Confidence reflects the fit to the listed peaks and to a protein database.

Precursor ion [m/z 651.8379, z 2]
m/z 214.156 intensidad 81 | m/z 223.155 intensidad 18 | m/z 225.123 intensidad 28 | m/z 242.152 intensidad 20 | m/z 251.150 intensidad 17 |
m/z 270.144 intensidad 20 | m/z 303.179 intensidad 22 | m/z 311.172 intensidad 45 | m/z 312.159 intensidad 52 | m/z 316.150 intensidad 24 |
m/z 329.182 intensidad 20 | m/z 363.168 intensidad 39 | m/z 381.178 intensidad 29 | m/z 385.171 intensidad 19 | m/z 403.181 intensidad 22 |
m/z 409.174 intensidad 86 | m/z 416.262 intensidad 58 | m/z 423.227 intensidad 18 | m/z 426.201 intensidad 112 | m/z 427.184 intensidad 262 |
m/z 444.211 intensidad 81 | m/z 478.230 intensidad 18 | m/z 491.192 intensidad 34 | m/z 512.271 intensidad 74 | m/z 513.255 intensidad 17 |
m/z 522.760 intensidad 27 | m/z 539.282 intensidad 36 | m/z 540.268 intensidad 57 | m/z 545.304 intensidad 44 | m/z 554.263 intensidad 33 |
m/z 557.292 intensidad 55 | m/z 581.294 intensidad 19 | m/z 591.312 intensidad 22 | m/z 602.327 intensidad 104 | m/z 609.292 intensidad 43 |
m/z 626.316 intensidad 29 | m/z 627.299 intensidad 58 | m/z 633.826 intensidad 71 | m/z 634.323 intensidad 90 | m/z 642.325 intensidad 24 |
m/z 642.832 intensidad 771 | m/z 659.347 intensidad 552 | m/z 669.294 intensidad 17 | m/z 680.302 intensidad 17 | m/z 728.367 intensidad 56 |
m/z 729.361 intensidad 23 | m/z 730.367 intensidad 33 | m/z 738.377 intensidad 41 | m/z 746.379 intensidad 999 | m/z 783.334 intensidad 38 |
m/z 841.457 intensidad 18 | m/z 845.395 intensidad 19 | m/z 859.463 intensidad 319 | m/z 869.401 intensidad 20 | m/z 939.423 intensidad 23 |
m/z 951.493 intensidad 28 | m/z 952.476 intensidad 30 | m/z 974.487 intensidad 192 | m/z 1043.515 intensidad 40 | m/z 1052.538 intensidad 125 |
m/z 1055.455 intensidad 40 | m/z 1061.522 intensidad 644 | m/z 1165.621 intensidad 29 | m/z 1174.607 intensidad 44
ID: QISDLSGGELQR
Certainty: fair
Close rivals: QLSDLSGGELQR [speculative]
Marked peaks for the leading candidate:
mz,ion
303.18,y2
416.26,y3
545.30,y4
602.33,y5
659.35,y6
746.38,y7
859.46,y8
974.49,y9
1061.52,y10
1174.61,y11
242.15,b2
329.18,b3
444.21,b4
557.29,b5
642.33,y6-NH3
728.37,y7-H2O
841.46,y8-H2O
1043.52,y10-H2O
225.12,b2-NH3
311.17,b3-H2O
312.16,b3-NH3
426.20,b4-H2O
427.18,b4-NH3
539.28,b5-H2O
540.27,b5-NH3
626.32,b6-H2O
627.30,b6-NH3
869.40,b9-H2O
214.16,a2
642.83,prec-H2O++
316.15,internal-ISD
403.18,internal-SDLS

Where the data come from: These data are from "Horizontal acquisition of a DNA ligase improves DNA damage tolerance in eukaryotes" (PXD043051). Sample source (organism): Adineta vaga. Experimental condition: material: whole animal soluble protein extract. Digestion enzyme: trypsin. Tandem mass spectra were obtained on timsTOF Pro.